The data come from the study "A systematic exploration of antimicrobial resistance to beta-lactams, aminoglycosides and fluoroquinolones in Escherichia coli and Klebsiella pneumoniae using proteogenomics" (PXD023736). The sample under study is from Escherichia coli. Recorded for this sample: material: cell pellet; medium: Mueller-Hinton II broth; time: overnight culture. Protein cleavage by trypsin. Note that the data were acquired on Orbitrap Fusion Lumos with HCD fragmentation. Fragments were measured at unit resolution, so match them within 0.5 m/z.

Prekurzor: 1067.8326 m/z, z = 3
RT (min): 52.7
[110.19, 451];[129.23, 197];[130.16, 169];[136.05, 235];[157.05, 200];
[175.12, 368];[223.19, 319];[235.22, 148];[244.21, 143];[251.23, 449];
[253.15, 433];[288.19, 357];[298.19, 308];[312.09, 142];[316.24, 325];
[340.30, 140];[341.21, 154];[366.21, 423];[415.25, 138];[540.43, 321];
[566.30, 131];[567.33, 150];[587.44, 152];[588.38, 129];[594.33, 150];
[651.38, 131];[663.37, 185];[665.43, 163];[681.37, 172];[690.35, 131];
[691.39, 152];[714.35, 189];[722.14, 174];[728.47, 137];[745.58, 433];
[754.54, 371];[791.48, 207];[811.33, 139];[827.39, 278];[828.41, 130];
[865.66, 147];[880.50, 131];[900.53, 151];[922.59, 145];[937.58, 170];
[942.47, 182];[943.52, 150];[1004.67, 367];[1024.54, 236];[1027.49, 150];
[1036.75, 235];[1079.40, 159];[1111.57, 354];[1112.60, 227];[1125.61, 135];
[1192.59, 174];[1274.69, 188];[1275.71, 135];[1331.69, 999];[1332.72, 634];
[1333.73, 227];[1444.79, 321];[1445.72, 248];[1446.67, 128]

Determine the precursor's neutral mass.
The calculation (m/z − 1.00728) × 3 returns 3200.476 Da.

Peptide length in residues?
It has 27 residues.

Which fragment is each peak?
175.12	y1 +R
880.50	y7
937.58	y8 +G
1024.54	y9 +S
1111.57	y10 +S
1274.69	y11 +Y
1331.69	y12 +G
1444.79	y13 +I
791.48	y14^2 +H
316.24	b2 +EW
566.30	b4 +LH
681.37	b5 +D
341.21	b5^2
1027.49	b8 +SQM
754.54	b12^2
811.33	b13^2 +I
415.25	y3-NH3
298.19	b2-H2O
663.37	b5-H2O
288.19	a2
110.19	imm H
136.05	imm Y
1112.60	y10+i
1275.71	y11+i
1332.72	y12+i
1445.72	y13+i

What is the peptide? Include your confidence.
EWLHDSQMDLHDIHIGYSSGTFSLQER
Estimated probability: 0.99
Close rivals: nothing close